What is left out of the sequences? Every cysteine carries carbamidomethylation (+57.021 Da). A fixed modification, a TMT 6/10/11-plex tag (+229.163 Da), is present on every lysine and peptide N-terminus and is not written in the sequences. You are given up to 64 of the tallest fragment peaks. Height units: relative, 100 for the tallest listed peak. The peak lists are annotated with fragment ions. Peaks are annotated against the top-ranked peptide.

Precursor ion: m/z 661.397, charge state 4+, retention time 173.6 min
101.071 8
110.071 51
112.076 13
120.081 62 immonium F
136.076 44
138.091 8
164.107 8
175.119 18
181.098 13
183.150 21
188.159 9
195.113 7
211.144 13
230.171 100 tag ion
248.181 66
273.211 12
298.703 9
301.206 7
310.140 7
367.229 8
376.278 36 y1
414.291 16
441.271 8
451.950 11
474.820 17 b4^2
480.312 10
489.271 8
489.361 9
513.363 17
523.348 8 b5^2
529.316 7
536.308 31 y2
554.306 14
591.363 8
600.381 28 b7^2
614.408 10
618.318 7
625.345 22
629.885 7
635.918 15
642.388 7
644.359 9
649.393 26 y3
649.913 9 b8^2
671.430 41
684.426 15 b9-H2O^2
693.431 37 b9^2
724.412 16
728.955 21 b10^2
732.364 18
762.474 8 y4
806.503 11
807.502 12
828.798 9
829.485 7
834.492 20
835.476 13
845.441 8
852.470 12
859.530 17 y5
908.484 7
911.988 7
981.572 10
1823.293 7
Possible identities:
1. FIKTPPGVSAPTEPLLCK 0.99
Modifications: only the fixed ones | Monoisotopic mass: 2641.5486 Da | Share of listed intensity explained: 37% | Bonds covered: 11 of 17 | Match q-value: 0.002 | Precursor neutral mass: 2641.559 Da | Order not fixed by the main ion series: F1-T4, P6-G7, P11-E13

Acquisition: Sample species: Mus musculus. Sample details: strain: C3H/10T1/2; material: cell lysate; extract: 4xS1m aptamer RNA pulldown, RNase A eluate. Digestion: trypsin. Measured on LTQ Orbitrap Elite (HCD).